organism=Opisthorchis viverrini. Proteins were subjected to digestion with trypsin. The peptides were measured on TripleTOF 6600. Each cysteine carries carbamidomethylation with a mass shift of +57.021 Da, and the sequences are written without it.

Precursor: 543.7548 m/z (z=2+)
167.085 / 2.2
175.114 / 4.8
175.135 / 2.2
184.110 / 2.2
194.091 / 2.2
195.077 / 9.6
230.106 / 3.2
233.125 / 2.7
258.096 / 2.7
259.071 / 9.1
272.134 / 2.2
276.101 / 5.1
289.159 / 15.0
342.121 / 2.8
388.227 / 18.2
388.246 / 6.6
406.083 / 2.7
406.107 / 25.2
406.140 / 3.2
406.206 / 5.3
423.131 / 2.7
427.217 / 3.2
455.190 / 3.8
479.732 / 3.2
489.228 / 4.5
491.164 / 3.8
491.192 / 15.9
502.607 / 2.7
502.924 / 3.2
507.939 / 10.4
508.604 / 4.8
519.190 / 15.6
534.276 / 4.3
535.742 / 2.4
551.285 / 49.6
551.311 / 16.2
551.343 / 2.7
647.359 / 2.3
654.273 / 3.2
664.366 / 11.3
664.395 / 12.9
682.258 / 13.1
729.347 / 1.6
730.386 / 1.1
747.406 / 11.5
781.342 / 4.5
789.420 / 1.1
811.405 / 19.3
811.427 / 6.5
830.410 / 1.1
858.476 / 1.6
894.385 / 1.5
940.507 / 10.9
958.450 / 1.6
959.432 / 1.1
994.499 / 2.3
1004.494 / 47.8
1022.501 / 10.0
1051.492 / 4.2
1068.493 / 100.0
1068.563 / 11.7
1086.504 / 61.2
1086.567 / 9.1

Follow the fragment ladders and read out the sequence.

Given a precursor m/z of 543.7548 and a charge of 2+, the neutral mass equals 1085.495 Da.

y series, read from the C-terminus, starting from water plus a proton (19.018):
y1 175.114: +156.096 = R
y2 289.159: +114.045 = N
y3 388.227: +99.068 = V
y4 551.285: +163.058 = Y
y5 664.366: +113.081 = L/I
y6 811.405: +147.039 = M(+15.99)
y7 958.450: +147.045 = M(+15.99)
MH+ exceeds the last y ion by 128.05, corresponding to Q

b ladder (N-terminus first), start = proton (1.007):
b2 276.101: +275.094 = a gap that may be M(+15.99) + Q (this step gives no order)
b3 423.131: +147.030 = M(+15.99)

Calculated mass 1085.500 Da; matched peptide QM(+15.99)M(+15.99)IYVNR. These steps cannot tell L from I.

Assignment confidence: confident
Labelled peaks:
175.114,y1
259.071,b2-NH3
272.134,y2-NH3
276.101,b2
289.159,y2
388.227,y3
406.107,b3-NH3
406.206,y6(2+)
423.131,b3
479.732,y7(2+)
519.190,b4-NH3
551.285,y4
647.359,y5-NH3
664.366,y5
682.258,b5-NH3
747.406,y6-CH4SO
811.405,y6
894.385,b7-H2O
958.450,y7